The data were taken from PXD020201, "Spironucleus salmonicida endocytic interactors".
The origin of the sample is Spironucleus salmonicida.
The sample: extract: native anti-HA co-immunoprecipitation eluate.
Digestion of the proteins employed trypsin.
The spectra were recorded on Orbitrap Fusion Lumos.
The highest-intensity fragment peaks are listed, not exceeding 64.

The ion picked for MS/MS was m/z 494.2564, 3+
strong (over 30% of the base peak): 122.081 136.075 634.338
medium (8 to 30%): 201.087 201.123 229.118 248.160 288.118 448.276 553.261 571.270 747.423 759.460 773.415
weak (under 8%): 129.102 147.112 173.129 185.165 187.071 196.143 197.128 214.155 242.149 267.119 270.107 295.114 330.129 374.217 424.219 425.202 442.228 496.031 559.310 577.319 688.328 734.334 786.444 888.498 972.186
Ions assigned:
y1-18	129.102
imm(Y)	136.075
y1	147.112
int. TV-28	173.129
int. GE	187.071
int. AE	201.087
int. TV	201.123
a2	214.155
b2	242.149
y2	248.160
int. GET-18	270.107
int. GET	288.118
int. AEE	330.129
y7^2	374.217
b4-18	424.219
b4-17	425.202
b4	442.228
y4	448.276
b5-18	553.261
y5-18	559.310
b5	571.270
y5	577.319
y6	634.338
b6	734.334
y7	747.423
Likeliest peptide: QIAEEYLGETVTK
Probability correct: 0.99
Modified residues: none
Elemental formula: C65H105N15O24
Calculated monoisotopic mass: 1479.7457 Da
Intensity explained: 69%
Backbone bonds with an ion: 9 of 12
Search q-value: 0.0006
Stretches of unproven order: Q1-I2, A3-E4, T10-V11